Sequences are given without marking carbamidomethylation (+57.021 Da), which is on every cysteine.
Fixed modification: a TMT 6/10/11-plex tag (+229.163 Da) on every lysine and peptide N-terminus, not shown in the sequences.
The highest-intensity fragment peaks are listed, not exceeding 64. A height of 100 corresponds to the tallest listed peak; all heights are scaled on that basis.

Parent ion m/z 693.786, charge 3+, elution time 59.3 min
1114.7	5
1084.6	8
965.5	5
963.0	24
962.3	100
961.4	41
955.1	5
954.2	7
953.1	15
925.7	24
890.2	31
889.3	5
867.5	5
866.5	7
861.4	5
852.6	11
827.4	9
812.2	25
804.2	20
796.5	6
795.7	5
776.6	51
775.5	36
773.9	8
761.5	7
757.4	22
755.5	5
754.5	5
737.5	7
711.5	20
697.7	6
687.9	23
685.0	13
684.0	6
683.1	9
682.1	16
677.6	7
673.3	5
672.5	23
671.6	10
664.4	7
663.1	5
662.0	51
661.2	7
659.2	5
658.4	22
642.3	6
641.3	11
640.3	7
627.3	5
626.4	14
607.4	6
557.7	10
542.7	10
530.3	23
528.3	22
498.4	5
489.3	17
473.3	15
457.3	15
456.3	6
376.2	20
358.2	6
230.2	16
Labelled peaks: 376.2 y1, 473.3 y2, 530.3 y3, 658.4 y4, 757.4 y5, 1114.7 y6, 557.7 y6^2+, 671.6 y8^2+, 776.6 y10^2+, 812.2 y11^2+, 890.2 y13^2+, 457.3 b3, 528.3 b4, 866.5 b7, 965.5 b8, 662.0 b9^2+, 711.5 b10^2+, 775.5 b11^2+, 804.2 b12^2+, 852.6 b13^2+, 456.3 y2-17, 640.3 y4-18, 641.3 y4-17, 687.9 parent-18^3+, 642.3 y4-17 13C, 659.2 y4 13C, 867.5 b7 13C
Proposed sequence: AGVAPLQVKVQGPK, 99%
Mods: only the fixed ones
Formula: C87[13C]12H170N21[15N]3O23
Monoisotopic mass: 2078.3184 Da
Matched intensity: 51%
Bond coverage: 11 of 13
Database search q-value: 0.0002
Protein match: Filamin-A (FLNA, P21333)
Residues: 1478-1491
Protein's organism: Homo sapiens
Precursor neutral mass: 2078.336 Da
Order not shown by the fragments: G2-V3, P5-L6

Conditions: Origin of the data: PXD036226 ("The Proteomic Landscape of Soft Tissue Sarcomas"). The sample derives from Homo sapiens. Conditions of this sample: material: formalin-fixed paraffin-embedded tumour tissue; clinical group: soft tissue sarcoma; mixed: 10 sarcoma patient samples plus pooled reference; fraction: high-pH fraction 05. The digestion used trypsin. The measurements used Orbitrap Fusion Lumos as the mass spectrometer and CID for fragmentation. The fragment scans are low resolution (about ±0.5 m/z).